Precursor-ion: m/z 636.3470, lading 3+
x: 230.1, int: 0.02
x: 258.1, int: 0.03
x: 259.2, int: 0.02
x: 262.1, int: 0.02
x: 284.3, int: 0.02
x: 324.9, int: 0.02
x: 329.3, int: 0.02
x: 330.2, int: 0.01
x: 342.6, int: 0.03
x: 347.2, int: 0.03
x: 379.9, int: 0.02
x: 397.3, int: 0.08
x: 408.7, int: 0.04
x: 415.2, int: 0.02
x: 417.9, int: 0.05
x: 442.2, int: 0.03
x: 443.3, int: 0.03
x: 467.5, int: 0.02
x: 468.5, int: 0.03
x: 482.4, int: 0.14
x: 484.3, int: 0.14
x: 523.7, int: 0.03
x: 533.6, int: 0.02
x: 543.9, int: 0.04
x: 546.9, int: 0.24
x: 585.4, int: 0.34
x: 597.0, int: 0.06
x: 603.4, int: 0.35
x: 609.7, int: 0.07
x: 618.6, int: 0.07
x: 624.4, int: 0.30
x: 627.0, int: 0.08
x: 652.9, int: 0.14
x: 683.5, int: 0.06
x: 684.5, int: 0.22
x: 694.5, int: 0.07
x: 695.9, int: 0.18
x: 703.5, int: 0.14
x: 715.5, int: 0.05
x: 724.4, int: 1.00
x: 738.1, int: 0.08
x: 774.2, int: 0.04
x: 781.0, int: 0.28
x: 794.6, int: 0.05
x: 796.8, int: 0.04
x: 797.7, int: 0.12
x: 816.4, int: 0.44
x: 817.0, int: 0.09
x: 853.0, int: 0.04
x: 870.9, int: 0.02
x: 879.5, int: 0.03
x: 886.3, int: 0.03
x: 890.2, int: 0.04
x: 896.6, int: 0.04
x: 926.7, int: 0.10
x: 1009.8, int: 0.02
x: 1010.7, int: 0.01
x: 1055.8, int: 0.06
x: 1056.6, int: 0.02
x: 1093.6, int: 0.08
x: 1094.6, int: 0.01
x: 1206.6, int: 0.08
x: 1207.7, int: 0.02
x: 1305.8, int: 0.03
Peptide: QFALGPTHEELVTSIVR[Label:13C(6)15N(4)]
Certainty: 0.99
Mods: a heavy SILAC label on R17; Monoisotopic mass: 1906.0188 Da; Precursor error: +0.2 ppm; Intensity explained: 74%; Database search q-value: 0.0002; Source protein: Proline--tRNA ligase (proS, A6QGG3); Observed mass: 1906.019 Da; Residues whose order the peaks leave open: P6-T7, I15-R17
Annotated peaks:
397.3	y3
484.3	y4
585.4	y5
684.5	y6
797.7	y7
926.7	y8
1055.8	y9
597.0	y10^2
695.9	y12^2
724.4	y13^2
781.0	y14^2
816.4	y15^2
890.2	y16^2
347.2	b3
258.1	b2-18
417.9	b8-18^2
482.4	b9-18^2
1093.6	b10-17
546.9	b10-18^2
1206.6	b11-17
603.4	b11-18^2
652.9	b12-18^2
703.5	b13-18^2
853.0	b16-18^2
1056.6	y9 M+1
1094.6	b10-17 M+1
1207.7	b11-17 M+1

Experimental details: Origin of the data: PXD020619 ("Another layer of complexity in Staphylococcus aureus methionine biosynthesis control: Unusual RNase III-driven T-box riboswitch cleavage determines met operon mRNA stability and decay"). Sample origin: Staphylococcus aureus subsp. aureus str. Newman. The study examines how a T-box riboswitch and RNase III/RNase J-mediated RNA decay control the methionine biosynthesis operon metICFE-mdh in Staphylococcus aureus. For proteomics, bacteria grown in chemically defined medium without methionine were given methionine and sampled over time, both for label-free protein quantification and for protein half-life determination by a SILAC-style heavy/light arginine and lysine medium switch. The protease used was trypsin. Expect fragment mass errors of up to 0.5 m/z.